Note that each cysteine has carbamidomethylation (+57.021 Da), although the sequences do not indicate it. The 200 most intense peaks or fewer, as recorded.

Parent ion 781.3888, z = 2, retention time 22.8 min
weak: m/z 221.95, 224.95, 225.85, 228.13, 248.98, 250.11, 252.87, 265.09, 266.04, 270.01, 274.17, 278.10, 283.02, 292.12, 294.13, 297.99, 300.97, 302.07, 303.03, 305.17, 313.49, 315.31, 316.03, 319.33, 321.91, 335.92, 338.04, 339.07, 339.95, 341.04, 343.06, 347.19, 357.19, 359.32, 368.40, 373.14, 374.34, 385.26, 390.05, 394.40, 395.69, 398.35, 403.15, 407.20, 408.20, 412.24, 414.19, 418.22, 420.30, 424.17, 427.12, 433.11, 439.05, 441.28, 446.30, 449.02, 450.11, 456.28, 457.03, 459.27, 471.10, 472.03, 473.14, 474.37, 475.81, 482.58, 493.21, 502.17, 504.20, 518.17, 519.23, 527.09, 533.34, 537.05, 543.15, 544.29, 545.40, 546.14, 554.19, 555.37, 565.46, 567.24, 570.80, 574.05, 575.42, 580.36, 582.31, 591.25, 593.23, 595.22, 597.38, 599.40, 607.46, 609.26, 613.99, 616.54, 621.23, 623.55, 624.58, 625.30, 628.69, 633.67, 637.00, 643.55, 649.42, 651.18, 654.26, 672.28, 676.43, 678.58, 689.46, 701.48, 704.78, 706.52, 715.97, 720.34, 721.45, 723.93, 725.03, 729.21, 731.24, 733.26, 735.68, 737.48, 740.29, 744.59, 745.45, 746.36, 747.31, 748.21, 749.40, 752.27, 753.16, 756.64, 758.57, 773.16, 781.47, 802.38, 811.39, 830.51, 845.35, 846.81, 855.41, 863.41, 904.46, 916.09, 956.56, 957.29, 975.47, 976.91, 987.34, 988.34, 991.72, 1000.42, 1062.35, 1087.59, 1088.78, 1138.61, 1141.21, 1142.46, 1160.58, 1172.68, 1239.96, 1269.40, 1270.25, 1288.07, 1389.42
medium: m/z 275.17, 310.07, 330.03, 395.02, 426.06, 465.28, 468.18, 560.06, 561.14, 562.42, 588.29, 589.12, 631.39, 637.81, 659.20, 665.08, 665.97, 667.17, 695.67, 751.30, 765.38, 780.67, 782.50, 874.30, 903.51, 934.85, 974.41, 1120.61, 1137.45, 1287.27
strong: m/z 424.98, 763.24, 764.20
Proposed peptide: DGDHYATLNTAQKK
Confidence in the match: 0.99
Next best: none
Formula: C66H104N20O24; Calculated mass: 1560.7532 Da; Mass error: +6.3 ppm; Intensity explained: 22%; Bond coverage: 9 of 13; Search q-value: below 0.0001; Organism: Escherichia coli
Ions assigned: 275.17 [y2]; 403.15 [y3]; 575.42 [y5]; 802.38 [y7]; 903.51 [y8]; 974.41 [y9]; 1137.45 [y10]; 637.81 [y11(2+)]; 723.93 [y13(2+)]; 424.98 [b4]; 588.29 [b5]; 659.20 [b6]; 987.34 [b9]; 672.28 [y6-17]; 270.01 [b3-18]; 855.41 [b8-18]; 560.06 [a5]; 426.06 [b4 M+1]; 589.12 [b5 M+1]; 904.46 [y8 M+1]; 975.47 [y9 M+1]; 1138.61 [y10 M+1]

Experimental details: This one is from Escherichia coli. Conditions of this sample: material: cells. Proteins were subjected to digestion with trypsin. Instrument = LTQ Orbitrap Elite; fragmentation = CID. Low-resolution MS/MS; allow 0.5 m/z on fragment masses.